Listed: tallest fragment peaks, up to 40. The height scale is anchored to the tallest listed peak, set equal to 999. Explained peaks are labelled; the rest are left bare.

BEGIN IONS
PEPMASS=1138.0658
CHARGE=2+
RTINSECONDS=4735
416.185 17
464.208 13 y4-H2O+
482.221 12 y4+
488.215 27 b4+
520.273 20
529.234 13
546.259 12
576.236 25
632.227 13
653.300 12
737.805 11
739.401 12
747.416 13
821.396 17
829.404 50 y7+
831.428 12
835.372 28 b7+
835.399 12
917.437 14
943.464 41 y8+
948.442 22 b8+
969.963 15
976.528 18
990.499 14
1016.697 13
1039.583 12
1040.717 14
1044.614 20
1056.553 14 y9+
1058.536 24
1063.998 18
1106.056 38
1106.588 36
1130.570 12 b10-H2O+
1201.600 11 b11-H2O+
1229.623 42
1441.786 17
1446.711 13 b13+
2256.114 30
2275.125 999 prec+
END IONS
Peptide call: LMNESLM(+15.99)LVTALNPHIGYDK
Confidence in the match: 0.90
Mods: oxidation on M7
Precursor error: -9.6 ppm
Matched intensity: 71%
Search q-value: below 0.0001
Protein match: Fumarate hydratase, mitochondrial (FH, Q148D3)
Location: 448-467
Taxon: Bos taurus
Observed mass: 2274.117 Da

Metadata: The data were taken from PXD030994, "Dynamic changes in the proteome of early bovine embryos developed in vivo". The sample comes from Bos taurus. The sample: strain: Holstein (donor dams); material: pooled embryos; setting: developed in vivo; time: 8-12 cell stage. The proteins were cleaved with trypsin. What were the spectra measured on? timsTOF Pro.